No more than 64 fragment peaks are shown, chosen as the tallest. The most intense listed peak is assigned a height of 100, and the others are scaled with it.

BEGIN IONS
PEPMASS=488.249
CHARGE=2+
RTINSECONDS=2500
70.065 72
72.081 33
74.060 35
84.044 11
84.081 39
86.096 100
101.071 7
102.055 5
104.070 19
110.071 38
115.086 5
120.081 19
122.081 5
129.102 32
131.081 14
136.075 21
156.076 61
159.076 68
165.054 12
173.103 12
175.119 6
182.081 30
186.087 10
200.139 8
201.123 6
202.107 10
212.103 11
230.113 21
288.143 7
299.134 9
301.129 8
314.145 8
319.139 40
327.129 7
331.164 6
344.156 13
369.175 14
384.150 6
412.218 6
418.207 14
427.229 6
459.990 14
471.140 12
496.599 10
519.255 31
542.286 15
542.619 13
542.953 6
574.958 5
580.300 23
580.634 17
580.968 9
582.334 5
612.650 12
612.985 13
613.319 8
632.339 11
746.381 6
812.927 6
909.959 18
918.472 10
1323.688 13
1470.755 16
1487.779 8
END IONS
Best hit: TGANITVYH
ID confidence: almost certain, 99%
Chemical formula: C43H66N12O14
Backbone bonds with an ion: 7 of 8
From protein: DNA-dependent metalloprotease SPRTN (SPRTN, Q9H040)
Marked peaks: 156.08 -> y1 | 319.14 -> y2 | 418.21 -> y3 | 519.26 -> y4 | 632.34 -> y5 | 746.38 -> y6 | 159.08 -> b2 | 230.11 -> b3 | 344.16 -> b4 | 301.13 -> y2-H2O | 212.10 -> b3-H2O | 327.13 -> b4-NH3 | 74.06 -> a1 | 131.08 -> a2 | 186.09 -> AN internal | 201.12 -> TV internal | 72.08 -> imm V | 86.10 -> imm L/I | 110.07 -> imm H | 136.08 -> imm Y

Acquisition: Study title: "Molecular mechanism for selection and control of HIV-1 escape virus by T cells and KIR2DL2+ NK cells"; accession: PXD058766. Species in the dataset: Homo sapiens and Human immunodeficiency virus 1. The sample: strain: CD4.221-C*12:02; material: B lymphoblastoid cells; treatment: HIV-1 NL4-3 infection; genotype: virus wild type; time: 3 days post infection; extract: HLA class I peptides (W6/32 immunoprecipitation); fraction: odd fraction pool. Enzyme: none (no digestion step). Mass spectrometer used: Q Exactive HF.